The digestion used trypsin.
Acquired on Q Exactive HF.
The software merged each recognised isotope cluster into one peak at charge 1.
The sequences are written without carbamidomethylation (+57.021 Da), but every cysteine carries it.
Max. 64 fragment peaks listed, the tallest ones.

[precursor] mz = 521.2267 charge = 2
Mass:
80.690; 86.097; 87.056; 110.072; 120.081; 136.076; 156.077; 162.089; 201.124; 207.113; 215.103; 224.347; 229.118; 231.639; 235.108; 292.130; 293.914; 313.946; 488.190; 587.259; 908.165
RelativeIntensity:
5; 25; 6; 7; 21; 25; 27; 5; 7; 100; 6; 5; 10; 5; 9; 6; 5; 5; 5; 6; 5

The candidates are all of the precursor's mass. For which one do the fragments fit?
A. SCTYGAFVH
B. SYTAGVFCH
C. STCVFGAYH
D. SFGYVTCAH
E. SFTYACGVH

SFGYVTCAH (D).

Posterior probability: 99%
Annotation: 207.113 [a2+], 156.077 [y1+], 136.076 [immonium Y], 120.081 [immonium F], 235.108 [b2+], 110.072 [immonium H], 201.124 [int. VT], 292.130 [b3+], 587.259 [y5+], 488.190 [y4+]